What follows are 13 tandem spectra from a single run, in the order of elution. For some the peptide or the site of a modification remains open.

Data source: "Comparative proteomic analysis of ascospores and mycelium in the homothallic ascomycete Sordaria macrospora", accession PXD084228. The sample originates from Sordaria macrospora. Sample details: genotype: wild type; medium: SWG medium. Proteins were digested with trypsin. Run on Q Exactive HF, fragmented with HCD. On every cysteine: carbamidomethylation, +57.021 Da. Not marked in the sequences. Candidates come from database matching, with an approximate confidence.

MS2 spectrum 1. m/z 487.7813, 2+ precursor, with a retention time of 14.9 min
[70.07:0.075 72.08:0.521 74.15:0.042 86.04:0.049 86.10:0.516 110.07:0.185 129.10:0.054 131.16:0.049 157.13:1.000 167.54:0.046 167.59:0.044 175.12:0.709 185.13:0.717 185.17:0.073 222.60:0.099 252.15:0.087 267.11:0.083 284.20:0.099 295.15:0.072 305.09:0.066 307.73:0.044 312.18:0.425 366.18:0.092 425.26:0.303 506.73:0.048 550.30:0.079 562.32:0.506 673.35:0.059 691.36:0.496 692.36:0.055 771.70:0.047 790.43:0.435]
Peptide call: ALVEHIHR - very high
Ions assigned:
ion	m/z
y1	175.12
y2	312.18
y3	425.26
y4	562.32
y5	691.36
y6	790.43
b2	185.13
b3	284.20
b5	550.30
y2-NH3	295.15
y5-H2O	673.35
a2	157.13
int EH	267.11
int VEH	366.18
imm(V)	72.08
imm(L/I)	86.10
imm(H)	110.07

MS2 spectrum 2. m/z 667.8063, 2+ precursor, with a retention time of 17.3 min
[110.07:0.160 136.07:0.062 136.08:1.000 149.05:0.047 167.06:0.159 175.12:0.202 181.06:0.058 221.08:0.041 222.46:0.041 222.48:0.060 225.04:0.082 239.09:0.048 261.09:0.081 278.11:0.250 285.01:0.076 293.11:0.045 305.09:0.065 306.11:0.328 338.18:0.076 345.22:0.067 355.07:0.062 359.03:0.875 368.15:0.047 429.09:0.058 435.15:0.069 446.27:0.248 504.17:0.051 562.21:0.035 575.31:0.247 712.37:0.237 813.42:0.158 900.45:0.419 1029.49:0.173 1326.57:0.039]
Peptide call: SSMEEDPLRDR - high
Ions assigned:
ion	m/z
y1	175.12
y7	900.45
y8	1029.49
b3	306.11
b4	435.15
a3	278.11

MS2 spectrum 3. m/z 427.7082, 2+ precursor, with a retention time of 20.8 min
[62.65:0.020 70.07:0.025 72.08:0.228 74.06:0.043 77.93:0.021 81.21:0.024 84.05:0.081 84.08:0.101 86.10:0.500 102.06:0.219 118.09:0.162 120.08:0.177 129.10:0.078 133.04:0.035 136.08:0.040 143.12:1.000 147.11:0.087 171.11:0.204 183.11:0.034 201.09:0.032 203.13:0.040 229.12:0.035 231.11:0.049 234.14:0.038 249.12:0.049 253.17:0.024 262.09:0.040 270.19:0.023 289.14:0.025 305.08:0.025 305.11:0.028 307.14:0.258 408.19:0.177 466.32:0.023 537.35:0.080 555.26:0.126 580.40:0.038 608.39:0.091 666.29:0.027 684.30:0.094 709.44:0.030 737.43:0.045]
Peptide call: GLEFTCK - very high
Ions assigned:
ion	m/z
y1	147.11
y2	307.14
y3	408.19
y4	555.26
y5	684.30
b2	171.11
y1-H2O	129.10
y5-H2O	666.29
a2	143.12
int FT-H2O	231.11
int FT	249.12
int TC	262.09
imm(T)	74.06
imm(E-H2O)	84.05
imm(K-NH3)	84.08
imm(L/I)	86.10
imm(E)	102.06
imm(F)	120.08
imm(C(cam))	133.04

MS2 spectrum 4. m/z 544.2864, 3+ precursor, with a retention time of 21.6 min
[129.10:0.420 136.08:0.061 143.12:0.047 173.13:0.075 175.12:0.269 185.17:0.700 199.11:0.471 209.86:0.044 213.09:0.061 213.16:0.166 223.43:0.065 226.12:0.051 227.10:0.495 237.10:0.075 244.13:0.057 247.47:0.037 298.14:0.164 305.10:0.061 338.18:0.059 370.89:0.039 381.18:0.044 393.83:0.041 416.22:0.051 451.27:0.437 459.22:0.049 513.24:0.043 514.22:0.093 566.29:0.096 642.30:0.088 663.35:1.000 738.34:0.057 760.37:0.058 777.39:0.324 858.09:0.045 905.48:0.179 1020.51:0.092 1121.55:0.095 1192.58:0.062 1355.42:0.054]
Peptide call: IVPEATDKNPDLYR - very high
Ions assigned:
ion	m/z
y1	175.12
y2	338.18
y3	451.27
y4	566.29
y5	663.35
y6	777.39
y7	905.48
y8	1020.51
y9	1121.55
b2	213.16
y6-NH3	760.37
a2	185.17
int PE-CO	199.11
int PD	213.09
int PE	227.10
int DK	244.13
int PEA	298.14
int ATDK	416.22
int PEATD	514.22
imm(Y)	136.08

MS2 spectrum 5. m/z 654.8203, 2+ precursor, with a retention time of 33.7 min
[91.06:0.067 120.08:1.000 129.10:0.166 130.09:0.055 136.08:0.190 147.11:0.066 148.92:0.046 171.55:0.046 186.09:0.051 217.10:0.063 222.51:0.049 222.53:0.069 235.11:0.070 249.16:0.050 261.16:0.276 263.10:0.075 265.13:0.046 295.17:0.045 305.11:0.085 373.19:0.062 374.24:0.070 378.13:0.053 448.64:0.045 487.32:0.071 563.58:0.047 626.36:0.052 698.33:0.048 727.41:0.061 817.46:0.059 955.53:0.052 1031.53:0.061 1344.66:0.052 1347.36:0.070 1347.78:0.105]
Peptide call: FDDNACVLINK - very high
Ions assigned:
ion	m/z
y1	147.11
y2	261.16
y3	374.24
y4	487.32
y7	817.46
b2	263.10
b3	378.13
y1-H2O	129.10
y1-NH3	130.09
a2	235.11
int NA	186.09
int CVL	373.19
imm(F)	120.08

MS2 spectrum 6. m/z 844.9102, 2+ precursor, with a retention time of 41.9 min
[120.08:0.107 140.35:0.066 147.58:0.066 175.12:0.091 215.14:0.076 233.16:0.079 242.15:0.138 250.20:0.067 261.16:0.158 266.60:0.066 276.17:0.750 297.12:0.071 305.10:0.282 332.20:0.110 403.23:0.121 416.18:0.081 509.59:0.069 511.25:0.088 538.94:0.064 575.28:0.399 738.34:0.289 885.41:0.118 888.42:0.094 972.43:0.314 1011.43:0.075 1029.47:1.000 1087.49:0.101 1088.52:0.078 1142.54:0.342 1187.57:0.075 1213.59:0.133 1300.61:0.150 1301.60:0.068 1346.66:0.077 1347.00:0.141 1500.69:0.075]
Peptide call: LTSSSALGSFYPSDTR - very high
Ions assigned:
ion	m/z
y1	175.12
y2	276.17
y5	575.28
y6	738.34
y7	885.41
y8	972.43
y9	1029.47
y10	1142.54
y11	1213.59
y12	1300.61
b2	215.14
y9-H2O	1011.43
int ALG	242.15
imm(F)	120.08

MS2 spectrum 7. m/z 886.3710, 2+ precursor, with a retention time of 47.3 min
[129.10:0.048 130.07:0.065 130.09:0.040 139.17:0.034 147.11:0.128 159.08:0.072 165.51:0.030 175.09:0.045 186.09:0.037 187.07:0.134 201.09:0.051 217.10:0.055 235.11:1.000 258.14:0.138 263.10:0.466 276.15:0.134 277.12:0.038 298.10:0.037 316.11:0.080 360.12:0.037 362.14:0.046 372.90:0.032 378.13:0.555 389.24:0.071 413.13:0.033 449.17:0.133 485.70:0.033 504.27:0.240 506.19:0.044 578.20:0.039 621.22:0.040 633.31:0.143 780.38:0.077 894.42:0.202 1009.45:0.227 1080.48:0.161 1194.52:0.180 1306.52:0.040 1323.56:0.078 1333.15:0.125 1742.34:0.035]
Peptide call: DFDAENADNFEDIEK - very high
Ions assigned:
ion	m/z
y1	147.11
y2	276.15
y3	389.24
y4	504.27
y5	633.31
y6	780.38
y7	894.42
y8	1009.45
y9	1080.48
y10	1194.52
y11	1323.56
b2	263.10
b3	378.13
b4	449.17
b5	578.20
y1-H2O	129.10
y1-NH3	130.09
y2-H2O	258.14
b3-H2O	360.12
a2	235.11
int DA-CO	159.08
int NA	186.09
int DA	187.07
int AE	201.09
int FE	277.12
int DAE-H2O	298.10
int DAE	316.11
int DNFE	506.19

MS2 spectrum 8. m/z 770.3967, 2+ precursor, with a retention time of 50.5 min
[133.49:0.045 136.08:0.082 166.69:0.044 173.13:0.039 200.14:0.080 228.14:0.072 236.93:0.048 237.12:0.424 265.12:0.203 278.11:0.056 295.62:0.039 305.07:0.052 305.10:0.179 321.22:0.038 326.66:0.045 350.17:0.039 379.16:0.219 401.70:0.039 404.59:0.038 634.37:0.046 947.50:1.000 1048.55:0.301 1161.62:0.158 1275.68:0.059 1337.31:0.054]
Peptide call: TYNLTPSEFAQLR - high
Ions assigned:
ion	m/z
y5	634.37
y8	947.50
y9	1048.55
y10	1161.62
y11	1275.68
b2	265.12
b3	379.16
a2	237.12
int NL-CO	200.14
int NL	228.14
int YN	278.11
imm(Y)	136.08

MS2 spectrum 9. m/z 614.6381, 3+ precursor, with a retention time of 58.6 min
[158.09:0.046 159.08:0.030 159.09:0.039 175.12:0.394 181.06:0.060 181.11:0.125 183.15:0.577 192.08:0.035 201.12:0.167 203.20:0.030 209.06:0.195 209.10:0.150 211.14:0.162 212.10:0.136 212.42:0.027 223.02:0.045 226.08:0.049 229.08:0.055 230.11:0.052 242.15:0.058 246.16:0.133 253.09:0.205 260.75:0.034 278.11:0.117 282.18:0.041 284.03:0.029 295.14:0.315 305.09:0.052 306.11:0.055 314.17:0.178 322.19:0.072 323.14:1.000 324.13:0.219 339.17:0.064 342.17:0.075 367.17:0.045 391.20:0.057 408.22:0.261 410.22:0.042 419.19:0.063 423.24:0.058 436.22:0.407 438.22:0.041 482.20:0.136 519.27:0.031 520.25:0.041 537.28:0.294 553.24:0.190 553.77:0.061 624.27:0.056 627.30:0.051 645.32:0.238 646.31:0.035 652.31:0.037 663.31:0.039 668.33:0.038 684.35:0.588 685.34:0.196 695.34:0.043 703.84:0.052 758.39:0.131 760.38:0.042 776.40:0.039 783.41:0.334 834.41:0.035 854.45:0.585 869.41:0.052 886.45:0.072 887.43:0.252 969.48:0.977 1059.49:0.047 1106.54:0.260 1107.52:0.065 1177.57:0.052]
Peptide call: (-17.03)-QNPLAGTAHDAVFNTFR - very high
Ions assigned:
ion	m/z
y1	175.12
y2	322.19
y3	423.24
y4	537.28
y5	684.35
y6	783.41
y7	854.45
y8	969.48
y9	1106.54
y9^2	553.77
y10	1177.57
y12^2	668.33
y13^2	703.84
y14^2	760.38
b2	226.08
b3	323.14
b4	436.22
b11	1059.49
y1-NH3	158.09
y4-H2O	519.27
y4-NH3	520.25
y13-NH3^2	695.34
b2-NH3	209.06
b3-NH3	306.11
b4-NH3	419.19
a3	295.14
a4	408.22
int GT	159.08
int AH-CO	181.11
int PL-CO	183.15
int AH	209.10
int PL	211.14
int NP	212.10
int AGT	230.11
int LAG	242.15
int HD	253.09
int PLA	282.18
int AHD	324.13
int GTAH	367.17

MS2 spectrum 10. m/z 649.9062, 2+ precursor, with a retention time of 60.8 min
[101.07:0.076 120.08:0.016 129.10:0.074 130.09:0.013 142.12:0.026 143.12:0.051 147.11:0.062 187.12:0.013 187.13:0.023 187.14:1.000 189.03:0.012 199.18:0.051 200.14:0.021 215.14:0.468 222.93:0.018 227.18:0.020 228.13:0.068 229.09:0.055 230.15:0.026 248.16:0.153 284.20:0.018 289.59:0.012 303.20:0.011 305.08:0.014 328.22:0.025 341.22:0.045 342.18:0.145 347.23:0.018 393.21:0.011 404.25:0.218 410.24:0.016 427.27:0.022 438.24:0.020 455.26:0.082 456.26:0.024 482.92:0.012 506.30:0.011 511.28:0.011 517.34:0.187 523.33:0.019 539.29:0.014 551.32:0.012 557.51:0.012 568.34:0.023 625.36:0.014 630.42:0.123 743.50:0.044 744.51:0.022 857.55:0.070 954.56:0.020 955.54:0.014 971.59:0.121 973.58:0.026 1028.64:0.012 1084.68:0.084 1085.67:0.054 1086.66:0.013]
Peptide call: TLINNLIIGVTK - very high
Ions assigned:
ion	m/z
y1	147.11
y2	248.16
y3	347.23
y4	404.25
y5	517.34
y6	630.42
y7	743.50
y8	857.55
y9	971.59
y10	1084.68
b2	215.14
b3	328.22
y1-H2O	129.10
y1-NH3	130.09
y2-H2O	230.15
y9-NH3	954.56
b5-NH3	539.29
a2	187.14
int LI-CO	199.18
int IN-CO	200.14
int LI	227.18
int IN	228.13
int NN	229.09
int IIG	284.20
int LIN	341.22
int INN	342.18
int LINN	455.26

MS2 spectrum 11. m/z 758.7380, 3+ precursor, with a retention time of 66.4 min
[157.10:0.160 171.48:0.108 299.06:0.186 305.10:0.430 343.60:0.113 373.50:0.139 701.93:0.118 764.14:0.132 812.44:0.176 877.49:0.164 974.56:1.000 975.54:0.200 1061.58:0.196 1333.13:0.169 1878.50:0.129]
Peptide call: SPTNWLLLSNSSPSTQTLSLK - low
Ions assigned:
ion	m/z
y8	877.49
y9	974.56
y10	1061.58
b7	812.44
a2	157.10

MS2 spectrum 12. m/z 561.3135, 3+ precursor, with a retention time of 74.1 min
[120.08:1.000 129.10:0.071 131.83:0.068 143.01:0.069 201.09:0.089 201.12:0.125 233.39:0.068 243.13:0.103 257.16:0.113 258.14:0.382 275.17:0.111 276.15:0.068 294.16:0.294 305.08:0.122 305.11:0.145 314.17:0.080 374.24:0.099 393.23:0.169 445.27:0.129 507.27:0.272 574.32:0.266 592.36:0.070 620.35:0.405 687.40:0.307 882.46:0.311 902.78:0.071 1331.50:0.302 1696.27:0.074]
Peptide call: GVHVNIFDLLEAVQK - very high
Ions assigned:
ion	m/z
y2	275.17
y3	374.24
y4	445.27
y5	574.32
y6	687.40
b3	294.16
b4	393.23
b5	507.27
b6	620.35
b8	882.46
y2-H2O	257.16
y2-NH3	258.14
b3-H2O	276.15
a2	129.10
a6	592.36
int EA	201.09
int LE	243.13
int LEA	314.17
imm(F)	120.08

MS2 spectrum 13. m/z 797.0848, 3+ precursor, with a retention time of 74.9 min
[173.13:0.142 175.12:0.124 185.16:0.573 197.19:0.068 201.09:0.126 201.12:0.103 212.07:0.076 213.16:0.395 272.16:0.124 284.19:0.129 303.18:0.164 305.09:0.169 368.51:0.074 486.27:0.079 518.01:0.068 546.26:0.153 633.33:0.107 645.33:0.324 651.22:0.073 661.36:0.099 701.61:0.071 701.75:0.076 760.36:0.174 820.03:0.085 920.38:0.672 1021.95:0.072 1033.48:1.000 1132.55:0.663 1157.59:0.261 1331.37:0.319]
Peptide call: VIAETFLAAGANVVICDVNEQR - high
Ions assigned:
ion	m/z
y1	175.12
y2	303.18
y4	546.26
y5	645.33
y6	760.36
y7	920.38
y8	1033.48
y9	1132.55
b2	213.16
b3	284.19
b6	661.36
a2	185.16
int AE	201.09